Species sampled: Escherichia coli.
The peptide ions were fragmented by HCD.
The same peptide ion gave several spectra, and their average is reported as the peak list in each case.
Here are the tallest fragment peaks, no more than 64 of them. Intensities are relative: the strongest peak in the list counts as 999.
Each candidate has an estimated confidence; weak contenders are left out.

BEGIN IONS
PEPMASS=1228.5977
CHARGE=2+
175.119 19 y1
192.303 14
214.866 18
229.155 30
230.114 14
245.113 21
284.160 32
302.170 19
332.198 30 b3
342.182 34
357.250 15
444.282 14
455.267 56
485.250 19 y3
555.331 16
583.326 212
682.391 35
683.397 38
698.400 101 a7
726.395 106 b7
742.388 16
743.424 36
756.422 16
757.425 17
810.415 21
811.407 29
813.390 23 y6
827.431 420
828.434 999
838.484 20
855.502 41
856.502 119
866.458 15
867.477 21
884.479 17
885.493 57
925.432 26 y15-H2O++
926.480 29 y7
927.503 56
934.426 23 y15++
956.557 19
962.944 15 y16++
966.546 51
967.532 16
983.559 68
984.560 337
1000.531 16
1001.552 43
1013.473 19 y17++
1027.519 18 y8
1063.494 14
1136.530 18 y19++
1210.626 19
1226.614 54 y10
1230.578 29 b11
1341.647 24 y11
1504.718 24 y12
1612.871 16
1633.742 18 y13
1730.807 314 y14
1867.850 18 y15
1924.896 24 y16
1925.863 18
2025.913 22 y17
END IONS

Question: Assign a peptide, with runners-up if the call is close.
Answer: IAFVTGHPEYDAQTLAQEYFR
Posterior probability: 99%

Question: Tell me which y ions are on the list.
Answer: y1, y3, y6, y7, y8, y10, y11, y12, y13, y14, y15, y16, y17 and y19.

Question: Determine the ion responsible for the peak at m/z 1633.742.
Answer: The m/z 1633.742 peak is y13, meaning the last 13 residues (EYDAQTLAQEYFR), charge 1+.

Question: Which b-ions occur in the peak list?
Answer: b3, b7 and b11.